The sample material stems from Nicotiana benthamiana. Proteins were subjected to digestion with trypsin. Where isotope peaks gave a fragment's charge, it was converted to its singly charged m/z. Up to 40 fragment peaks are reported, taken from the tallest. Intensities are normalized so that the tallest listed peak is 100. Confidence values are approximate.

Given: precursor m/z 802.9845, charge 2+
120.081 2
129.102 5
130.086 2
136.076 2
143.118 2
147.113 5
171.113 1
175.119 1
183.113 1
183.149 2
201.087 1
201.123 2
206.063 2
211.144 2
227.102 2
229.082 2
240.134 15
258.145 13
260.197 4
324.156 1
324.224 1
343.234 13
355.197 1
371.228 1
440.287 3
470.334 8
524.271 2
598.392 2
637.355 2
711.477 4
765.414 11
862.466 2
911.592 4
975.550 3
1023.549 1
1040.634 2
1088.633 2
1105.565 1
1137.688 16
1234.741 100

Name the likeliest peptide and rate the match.
LSGLPPETVLQPLLK 0.99

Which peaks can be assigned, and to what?
147.113 y_1 | 260.197 y_2 | 470.334 y_4 | 598.392 y_5 | 711.477 y_6 | 911.592 y_8 | 1040.634 y_9 | 1137.688 y_10 | 1234.741 y_11 | 201.123 b_2 | 258.145 b_3 | 371.228 b_4 | 129.102 y_1-18 | 130.086 y_1-17 | 183.113 b_2-18 | 240.134 b_3-18 | 343.234 a_4 | 143.118 internal GL-28 | 171.113 internal GL | 183.149 internal LP-28 | 211.144 internal LP | 227.102 internal PE | 324.156 internal PPE | 355.197 internal SGLP | 524.271 internal PPETV | 637.355 internal PPETVL

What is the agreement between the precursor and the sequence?
The calculated m/z is 802.9847, so the error is -0.3 ppm.